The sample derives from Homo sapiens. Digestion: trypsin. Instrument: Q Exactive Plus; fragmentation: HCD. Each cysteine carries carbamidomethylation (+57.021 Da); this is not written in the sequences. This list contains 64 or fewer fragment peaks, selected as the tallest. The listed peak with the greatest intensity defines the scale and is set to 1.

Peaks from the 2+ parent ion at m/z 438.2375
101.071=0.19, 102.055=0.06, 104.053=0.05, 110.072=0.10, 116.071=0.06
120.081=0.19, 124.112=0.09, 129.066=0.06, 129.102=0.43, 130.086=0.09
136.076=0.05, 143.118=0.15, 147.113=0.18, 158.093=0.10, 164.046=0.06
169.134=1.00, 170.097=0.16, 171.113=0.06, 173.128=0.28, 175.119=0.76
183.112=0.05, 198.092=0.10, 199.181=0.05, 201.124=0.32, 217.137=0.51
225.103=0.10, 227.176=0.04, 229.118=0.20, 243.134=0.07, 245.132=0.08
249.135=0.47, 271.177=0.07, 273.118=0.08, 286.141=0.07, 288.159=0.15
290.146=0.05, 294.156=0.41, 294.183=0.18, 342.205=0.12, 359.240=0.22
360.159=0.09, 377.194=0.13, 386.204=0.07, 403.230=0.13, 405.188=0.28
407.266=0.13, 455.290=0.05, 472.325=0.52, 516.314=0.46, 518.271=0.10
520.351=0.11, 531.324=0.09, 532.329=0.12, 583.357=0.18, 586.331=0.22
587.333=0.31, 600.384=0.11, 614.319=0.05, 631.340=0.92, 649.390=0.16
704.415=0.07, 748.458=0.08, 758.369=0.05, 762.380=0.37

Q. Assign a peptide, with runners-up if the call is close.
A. LMDLLDR (almost certain, 99%)

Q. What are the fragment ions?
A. 104.053: imm. M; 158.093: y1-NH3; 175.119: y1; 217.137: a2; 245.132: b2; 273.118: y2-NH3; 290.146: y2; 342.205: DLL internal; 360.159: b3; 386.204: y3-NH3; 403.230: y3; 516.314: y4; 586.331: b5; 614.319: y5-NH3; 631.340: y5; 762.380: y6

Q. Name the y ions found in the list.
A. y1, y2, y3, y4, y5 and y6.